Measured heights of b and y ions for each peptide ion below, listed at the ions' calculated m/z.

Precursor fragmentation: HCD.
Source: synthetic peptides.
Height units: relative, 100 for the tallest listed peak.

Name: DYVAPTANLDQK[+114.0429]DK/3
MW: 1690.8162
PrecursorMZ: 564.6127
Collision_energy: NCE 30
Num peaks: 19
147.113 4 y1
262.140 5 y2
279.098 50 b2
378.166 18 b3
430.727 1 y6++
449.203 4 b4
504.278 7 y3
523.267 2 y8++
573.791 3 y9++
622.318 100 y10++
632.336 10 y4
657.836 38 y11++
707.370 2 y12++
747.363 26 y5
860.447 11 y6
974.490 15 y7
1045.527 16 y8
1146.575 11 y9
1243.628 5 y10

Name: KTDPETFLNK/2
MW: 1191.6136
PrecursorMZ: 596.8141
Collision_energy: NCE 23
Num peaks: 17
147.113 9 y1
230.150 10 b2
261.156 16 y2
345.177 69 b3
374.240 5 y3
424.729 4 y7++
521.308 5 y4
571.272 6 b5
622.356 6 y5
672.320 4 b6
751.398 2 y6
819.388 10 b7
848.451 100 y7
932.472 21 b8
963.478 33 y8
1046.515 17 b9
1064.526 60 y9

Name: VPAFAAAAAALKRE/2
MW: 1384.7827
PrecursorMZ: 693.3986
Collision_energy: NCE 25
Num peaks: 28
148.060 2 y1
197.128 14 b2
268.166 14 b3
304.162 8 y2
415.234 14 b4
432.257 5 y3
450.767 1 y9++
486.271 19 b5
545.341 6 y4
557.308 14 b6
559.819 12 y11++
595.338 10 y12++
616.378 14 y5
619.872 15 b13++
628.345 11 b7
643.864 100 y13++
687.415 19 y6
699.382 7 b8
758.452 23 y7
770.420 4 b9
829.489 25 y8
841.457 3 b10
900.526 30 y9
954.541 2 b11
971.563 25 y10
1118.632 9 y11
1189.669 13 y12
1286.722 2 y13

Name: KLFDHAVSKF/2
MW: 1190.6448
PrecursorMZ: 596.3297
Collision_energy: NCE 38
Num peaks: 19
166.086 82 y1
242.186 27 b2
294.181 82 y2
321.174 55 b5++
356.692 36 b6++
381.213 64 y3
389.255 27 b3
475.740 18 y8++
480.282 27 y4
504.282 45 b4
551.319 27 y5
641.341 64 b5
688.378 45 y6
712.378 100 b6
803.405 27 y7
811.446 91 b7
898.478 55 b8
950.473 73 y8
1063.557 36 y9

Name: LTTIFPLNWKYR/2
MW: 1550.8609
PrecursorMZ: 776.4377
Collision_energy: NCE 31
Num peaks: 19
175.119 3 y1
215.139 12 b2
316.187 12 b3
338.182 3 y2
429.271 5 b4
466.277 2 y3
488.772 18 y7++
562.306 21 y8++
576.339 1 b5
618.848 2 y9++
652.357 3 y4
669.372 6 y10++
719.896 3 y11++
766.399 6 y5
879.484 5 y6
976.536 100 y7
1123.605 53 y8
1236.689 8 y9
1337.736 9 y10

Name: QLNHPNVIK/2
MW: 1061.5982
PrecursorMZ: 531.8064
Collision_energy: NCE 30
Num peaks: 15
147.113 89 y1
242.150 18 b2
260.197 40 y2
352.677 4 b6++
354.214 6 y6++
402.212 4 b7++
411.235 6 y7++
493.252 16 b4
570.361 100 y5
704.347 20 b6
707.420 14 y6
803.416 38 b7
821.463 46 y7
916.500 19 b8
934.547 4 y8

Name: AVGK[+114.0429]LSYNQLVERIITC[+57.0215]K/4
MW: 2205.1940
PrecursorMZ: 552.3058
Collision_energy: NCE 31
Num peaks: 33
147.113 8 y1
171.113 40 b2
228.134 3 b3
307.143 12 y2
395.734 3 y6++
408.191 17 y3
458.590 2 y11+++
460.255 12 y7++
470.272 4 b4
474.251 3 b8++
509.789 45 y8++
512.945 1 y12+++
521.275 5 y4
538.280 2 b9++
566.331 49 y9++
583.356 4 b5
600.344 4 b15+++
630.361 30 y10++
634.359 2 y5
660.363 23 y15+++
670.388 7 b6
679.370 54 y16+++
687.382 44 y11++
712.393 6 y17+++
768.914 26 y12++
812.430 85 y13++
833.452 3 b7
868.972 100 y14++
919.503 5 y7
947.495 2 b8
1018.571 7 y8
1075.553 1 b9
1131.655 3 y9

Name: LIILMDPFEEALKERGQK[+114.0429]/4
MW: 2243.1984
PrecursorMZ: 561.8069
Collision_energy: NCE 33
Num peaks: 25
227.175 60 b2
261.156 6 y1
340.259 14 b3
389.214 1 y2
446.236 2 y3
453.344 3 b4
515.939 18 y12+++
522.301 2 y8++
554.281 2 y13+++
586.823 3 y9++
602.337 5 y4
651.344 12 y10++
699.411 2 b6
724.878 12 y11++
731.379 8 y5
773.405 100 y12++
830.918 41 y13++
859.474 10 y6
896.438 55 y14++
952.980 22 y15++
972.559 5 y7
1009.522 2 y16++
1043.596 4 y8
1172.638 4 y9
1301.681 2 y10

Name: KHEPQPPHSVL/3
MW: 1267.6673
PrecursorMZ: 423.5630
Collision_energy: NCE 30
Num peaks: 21
132.102 57 y1
198.106 2 b3++
231.170 13 y2
246.632 15 b4++
266.161 14 b2
310.661 14 b5++
318.202 1 y3
325.187 14 y6++
359.188 19 b6++
395.204 30 b3
407.714 6 b7++
437.743 6 y8++
455.261 14 y4
476.243 47 b8++
492.257 6 b4
519.759 65 b9++
552.314 18 y5
569.294 18 b10++
620.315 13 b5
649.367 100 y6
717.368 2 b6